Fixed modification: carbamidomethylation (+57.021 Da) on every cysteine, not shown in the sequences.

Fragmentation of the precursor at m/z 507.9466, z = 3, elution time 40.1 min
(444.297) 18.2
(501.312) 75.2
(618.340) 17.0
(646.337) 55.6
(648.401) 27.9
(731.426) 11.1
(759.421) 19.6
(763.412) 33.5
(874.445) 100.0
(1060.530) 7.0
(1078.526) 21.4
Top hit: DGRIGFLDFGIVGR, 90%
Modifications: none | Chemical formula: C69H108N20O19 | Precursor mass error: +5.3 ppm | Matched intensity: 93% | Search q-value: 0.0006
Interpreted peaks:
444.297  y4+
501.312  y5+
763.412  y7+
646.337  b6+
759.421  b7+
874.445  b8+
1078.526  b10+
1060.530  b10-H2O+
618.340  a6+
731.426  a7+

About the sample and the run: In terms of species, the sample is from Arabidopsis thaliana. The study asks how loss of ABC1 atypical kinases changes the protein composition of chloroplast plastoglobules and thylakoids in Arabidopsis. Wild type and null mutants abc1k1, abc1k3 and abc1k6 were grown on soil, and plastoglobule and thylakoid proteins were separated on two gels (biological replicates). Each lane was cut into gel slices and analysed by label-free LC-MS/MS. Recorded for this sample: strain: Col-0; time: 2.5 weeks growth; medium: soil, 16 hour photoperiod. Proteins were digested with trypsin. Acquired on Q Exactive.